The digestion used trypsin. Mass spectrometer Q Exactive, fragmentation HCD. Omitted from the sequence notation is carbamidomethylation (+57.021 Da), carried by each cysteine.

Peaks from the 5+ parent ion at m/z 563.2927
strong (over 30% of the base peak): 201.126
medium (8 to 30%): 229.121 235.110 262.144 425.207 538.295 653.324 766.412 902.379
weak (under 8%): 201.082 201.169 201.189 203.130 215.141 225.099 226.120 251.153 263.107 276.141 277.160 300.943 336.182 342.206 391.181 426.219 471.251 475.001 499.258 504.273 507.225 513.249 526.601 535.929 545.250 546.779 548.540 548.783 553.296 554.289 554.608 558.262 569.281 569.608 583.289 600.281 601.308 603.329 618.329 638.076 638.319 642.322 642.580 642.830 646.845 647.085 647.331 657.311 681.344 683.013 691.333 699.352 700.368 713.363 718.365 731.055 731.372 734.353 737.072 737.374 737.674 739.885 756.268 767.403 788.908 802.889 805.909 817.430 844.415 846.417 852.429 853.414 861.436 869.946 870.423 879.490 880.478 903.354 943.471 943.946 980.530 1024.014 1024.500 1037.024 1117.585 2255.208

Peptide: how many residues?
Peptide length = 23 residues.

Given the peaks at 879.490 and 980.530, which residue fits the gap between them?
A residue mass of 101.048, that of threonine (T), matches the observed gap of 101.040.

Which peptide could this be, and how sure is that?
DLDFLHSVFQDQHLHTLLDLYDK
Probability: 99%

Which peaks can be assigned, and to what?
262.144 (y2); 425.207 (y3); 538.295 (y4); 653.324 (y5); 766.412 (y6); 879.490 (y7); 980.530 (y8); 1117.585 (y9); 805.909 (y13^2); 869.946 (y14^2); 943.471 (y15^2); 229.121 (b2); 1024.014 (b17^2); 683.013 (b17^3); 739.885 (y12-NH3^2); 861.436 (y14-NH3^2); 201.126 (a2); 215.141 (internal TL); 225.099 (internal HS); 235.110 (internal DF-CO); 251.153 (internal LH); 263.107 (internal DF); 277.160 (internal LY); 342.206 (internal LLD); 513.249 (internal DFLH)

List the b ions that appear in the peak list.
b2 and b17.

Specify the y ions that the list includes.
y2, y3, y4, y5, y6, y7, y8, y9, y13, y14 and y15.